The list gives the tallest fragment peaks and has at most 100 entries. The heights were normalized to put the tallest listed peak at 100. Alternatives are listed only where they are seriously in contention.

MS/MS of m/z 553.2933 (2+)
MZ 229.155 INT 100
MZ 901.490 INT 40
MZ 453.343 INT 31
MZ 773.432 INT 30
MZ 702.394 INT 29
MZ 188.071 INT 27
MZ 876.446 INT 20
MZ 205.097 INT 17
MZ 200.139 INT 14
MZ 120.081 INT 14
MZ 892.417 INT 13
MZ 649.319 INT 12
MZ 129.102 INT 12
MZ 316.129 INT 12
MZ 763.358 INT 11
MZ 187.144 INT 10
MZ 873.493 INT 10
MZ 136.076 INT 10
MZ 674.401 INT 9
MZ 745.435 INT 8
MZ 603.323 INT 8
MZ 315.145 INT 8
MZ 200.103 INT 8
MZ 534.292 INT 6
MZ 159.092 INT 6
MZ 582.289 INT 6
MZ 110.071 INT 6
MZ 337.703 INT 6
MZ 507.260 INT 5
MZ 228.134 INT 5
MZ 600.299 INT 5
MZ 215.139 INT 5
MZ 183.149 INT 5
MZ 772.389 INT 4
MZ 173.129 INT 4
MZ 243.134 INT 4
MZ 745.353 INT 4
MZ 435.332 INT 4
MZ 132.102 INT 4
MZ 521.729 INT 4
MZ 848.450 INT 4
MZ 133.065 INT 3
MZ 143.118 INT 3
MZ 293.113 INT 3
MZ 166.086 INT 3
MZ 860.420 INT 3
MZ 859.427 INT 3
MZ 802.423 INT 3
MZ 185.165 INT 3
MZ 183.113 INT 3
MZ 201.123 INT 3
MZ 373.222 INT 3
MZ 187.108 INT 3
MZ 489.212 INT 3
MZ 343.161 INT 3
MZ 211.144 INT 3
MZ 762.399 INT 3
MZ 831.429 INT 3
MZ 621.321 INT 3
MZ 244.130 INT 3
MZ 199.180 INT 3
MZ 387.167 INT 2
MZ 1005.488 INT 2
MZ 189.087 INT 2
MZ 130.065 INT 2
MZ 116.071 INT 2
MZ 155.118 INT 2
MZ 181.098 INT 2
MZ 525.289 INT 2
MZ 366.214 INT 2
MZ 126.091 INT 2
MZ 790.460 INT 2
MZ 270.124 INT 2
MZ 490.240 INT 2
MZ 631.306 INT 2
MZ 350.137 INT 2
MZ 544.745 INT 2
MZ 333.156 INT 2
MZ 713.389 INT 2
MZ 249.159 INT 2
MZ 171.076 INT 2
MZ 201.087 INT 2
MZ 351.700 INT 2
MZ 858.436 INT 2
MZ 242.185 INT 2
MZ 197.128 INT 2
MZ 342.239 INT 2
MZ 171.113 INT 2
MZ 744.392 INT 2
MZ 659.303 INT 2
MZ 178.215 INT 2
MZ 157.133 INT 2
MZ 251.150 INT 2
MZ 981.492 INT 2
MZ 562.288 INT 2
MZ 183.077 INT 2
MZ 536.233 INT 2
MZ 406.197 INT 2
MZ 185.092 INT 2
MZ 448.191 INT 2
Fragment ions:
120.081: imm(F)
159.092: imm(W)
205.097: y1
315.145: y2-H2O
316.129: y2-NH3
333.156: y2
351.700: b6^2
387.167: y3-NH3
490.240: b4
603.323: b5
674.401: a6
702.394: b6
745.435: a7
773.432: b7
873.493: a8
901.490: b8
Top hit: FARDLVAQW, 0.99
Formula: C52H76N14O13
Calculated monoisotopic mass: 1104.5716 Da
Matched intensity: 29%
Cleavages seen: 5 of 8
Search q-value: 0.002
Source protein: Elongin-A (ELOA, Q14241)
Taxon: Homo sapiens
Neutral mass: 1104.572 Da

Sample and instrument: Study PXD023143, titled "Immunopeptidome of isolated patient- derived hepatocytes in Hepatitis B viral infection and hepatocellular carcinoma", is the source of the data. Taxon: Homo sapiens. The study maps HLA class I peptides presented by primary hepatocytes isolated from liver tissue of patients with HBV infection and/or hepatocellular carcinoma, to find HBV-derived and tumour-associated antigen peptides for immunotherapy. Hepatocytes from tumour-free and tumour tissues were isolated without perfusion, HLA-I complexes were immunoprecipitated, and the eluted peptides were identified by LC-MS/MS. Experimental condition: extract: HLA-I bound peptides (immunoprecipitation). No protease digestion was performed before the peptides were measured. Instrument: Orbitrap Fusion Lumos (fragmentation by HCD).